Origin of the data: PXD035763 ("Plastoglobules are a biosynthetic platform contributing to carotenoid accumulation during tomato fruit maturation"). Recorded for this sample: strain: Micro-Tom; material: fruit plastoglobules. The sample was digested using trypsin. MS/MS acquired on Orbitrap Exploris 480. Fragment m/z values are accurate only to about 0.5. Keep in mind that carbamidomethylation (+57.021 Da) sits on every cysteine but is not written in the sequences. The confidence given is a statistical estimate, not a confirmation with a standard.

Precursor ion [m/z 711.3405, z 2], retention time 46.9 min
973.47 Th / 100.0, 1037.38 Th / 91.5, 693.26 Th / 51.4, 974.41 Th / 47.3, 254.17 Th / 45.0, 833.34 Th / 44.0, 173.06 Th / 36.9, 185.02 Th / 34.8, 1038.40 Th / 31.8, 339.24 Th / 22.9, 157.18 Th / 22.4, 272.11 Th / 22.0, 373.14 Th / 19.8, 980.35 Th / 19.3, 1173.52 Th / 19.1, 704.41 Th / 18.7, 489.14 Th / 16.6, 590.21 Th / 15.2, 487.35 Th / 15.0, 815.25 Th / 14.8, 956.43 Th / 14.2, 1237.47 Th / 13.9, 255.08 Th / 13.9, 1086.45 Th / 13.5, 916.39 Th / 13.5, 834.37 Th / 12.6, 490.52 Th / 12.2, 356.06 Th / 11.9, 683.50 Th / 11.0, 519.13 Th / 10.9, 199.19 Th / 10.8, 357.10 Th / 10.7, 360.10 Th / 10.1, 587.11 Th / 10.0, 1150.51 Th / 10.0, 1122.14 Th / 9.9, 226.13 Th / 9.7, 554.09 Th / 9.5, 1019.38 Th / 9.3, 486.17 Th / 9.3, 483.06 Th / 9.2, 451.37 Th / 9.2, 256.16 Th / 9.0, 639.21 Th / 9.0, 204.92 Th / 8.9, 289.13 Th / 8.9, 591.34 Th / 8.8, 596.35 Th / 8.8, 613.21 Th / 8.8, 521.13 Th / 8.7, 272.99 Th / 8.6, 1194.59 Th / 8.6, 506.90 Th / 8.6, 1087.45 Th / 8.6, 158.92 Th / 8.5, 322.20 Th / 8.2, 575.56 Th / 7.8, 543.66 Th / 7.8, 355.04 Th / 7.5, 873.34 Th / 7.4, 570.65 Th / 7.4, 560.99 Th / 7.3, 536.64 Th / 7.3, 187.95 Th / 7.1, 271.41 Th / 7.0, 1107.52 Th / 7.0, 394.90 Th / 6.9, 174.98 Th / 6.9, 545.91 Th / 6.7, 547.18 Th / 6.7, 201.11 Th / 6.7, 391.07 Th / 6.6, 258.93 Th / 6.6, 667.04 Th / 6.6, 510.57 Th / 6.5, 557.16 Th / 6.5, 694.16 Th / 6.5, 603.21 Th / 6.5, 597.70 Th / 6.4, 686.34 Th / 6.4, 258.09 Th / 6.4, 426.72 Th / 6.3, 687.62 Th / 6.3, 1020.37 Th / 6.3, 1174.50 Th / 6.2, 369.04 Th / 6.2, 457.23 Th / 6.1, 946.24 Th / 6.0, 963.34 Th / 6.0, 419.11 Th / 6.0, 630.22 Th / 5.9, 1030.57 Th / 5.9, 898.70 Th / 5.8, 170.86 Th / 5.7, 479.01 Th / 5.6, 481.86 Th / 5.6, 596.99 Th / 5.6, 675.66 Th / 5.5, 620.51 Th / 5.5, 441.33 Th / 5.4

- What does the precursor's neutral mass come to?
  It comes to 1420.666 Da, via (m/z − 1.00728) × 2.

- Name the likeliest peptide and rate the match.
  1. LASIGM(ox)ENTEANR: 0.99

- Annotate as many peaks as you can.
  174.98 is y1 +R; 289.13 is y2 +N; 360.10 is y3 +A; 489.14 is y4 +E; 590.21 is y5 +T; 704.41 is y6 +N; 833.34 is y7 +E; 980.35 is y8 +M(ox); 1037.38 is y9 +G; 519.13 is y9^2+; 1150.51 is y10 +I; 1237.47 is y11 +S; 185.02 is b2 +LA; 272.11 is b3 +S; 686.34 is y6-H2O; 963.34 is y8-NH3; 1019.38 is y9-H2O; 254.17 is b3-H2O; 916.39 is b9-NH3; 157.18 is a2 or y1-H2O; 815.25 is b8-NH3 or y7-H2O; 834.37 is y7 isotope; 1038.40 is y9 isotope

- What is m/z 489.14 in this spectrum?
  The ion observed at m/z 489.14 is y4. It represents the last 4 residues (EANR), charge 1+.

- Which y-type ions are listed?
  y1, y2, y3, y4, y5, y6, y7, y8, y9, y10 and y11.